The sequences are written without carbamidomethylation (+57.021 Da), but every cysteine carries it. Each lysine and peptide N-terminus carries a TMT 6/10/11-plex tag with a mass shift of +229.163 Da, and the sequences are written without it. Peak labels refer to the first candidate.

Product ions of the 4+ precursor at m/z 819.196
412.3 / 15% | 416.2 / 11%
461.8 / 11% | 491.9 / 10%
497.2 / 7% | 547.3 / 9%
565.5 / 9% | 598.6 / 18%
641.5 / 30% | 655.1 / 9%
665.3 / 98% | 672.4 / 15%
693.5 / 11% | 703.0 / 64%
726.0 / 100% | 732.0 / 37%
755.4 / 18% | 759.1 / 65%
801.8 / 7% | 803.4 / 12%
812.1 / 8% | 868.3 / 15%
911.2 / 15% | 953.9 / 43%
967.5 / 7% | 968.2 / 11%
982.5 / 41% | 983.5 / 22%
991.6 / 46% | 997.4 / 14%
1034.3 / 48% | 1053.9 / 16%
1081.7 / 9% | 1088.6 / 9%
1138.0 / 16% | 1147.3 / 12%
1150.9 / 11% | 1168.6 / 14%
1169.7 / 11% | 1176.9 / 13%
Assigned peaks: b14+++ (665.3), b15+++ (703.0), b23+++ (1034.3), b22+++ (991.6), b21+++ (953.9), y7 (982.5), b16+++ (732.0), b13+++ or y10++ (641.5), y7 isotope (983.5), b12+++ (598.6), b15++ (1053.9), b5++ (412.3), y5 (672.4), b20+++ (911.2), b19+++ (868.3), y9 (1168.6), b14++ (997.4), y18++ (1176.9), y3 (416.2), y9 isotope (1169.7), b6++ (461.8), y7++ (491.9), y8 (1081.7), b7++ (497.2)
Proposed sequence: DVLEHVALDKDVEALSVYM(ox)QQLQR [near certain, 99%]
PTMs: oxidation on M19
Theoretical neutral mass: 3272.7481 Da
Matched intensity: 67%
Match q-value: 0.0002
Species: Paratrimastix pyriformis

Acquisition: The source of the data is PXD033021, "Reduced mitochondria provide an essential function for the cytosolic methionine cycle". The biological material was derived from Paratrimastix pyriformis. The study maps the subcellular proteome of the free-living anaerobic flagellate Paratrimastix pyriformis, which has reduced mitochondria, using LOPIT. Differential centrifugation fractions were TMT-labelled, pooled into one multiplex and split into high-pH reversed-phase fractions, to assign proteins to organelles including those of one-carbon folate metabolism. The sample: material: cells; tmt channels: differential centrifugation subcellular fractions (LOPIT). Enzymatic digestion was performed using trypsin. Which instrument and fragmentation? Orbitrap Fusion and CID. The fragment scans are low resolution (about ±0.5 m/z).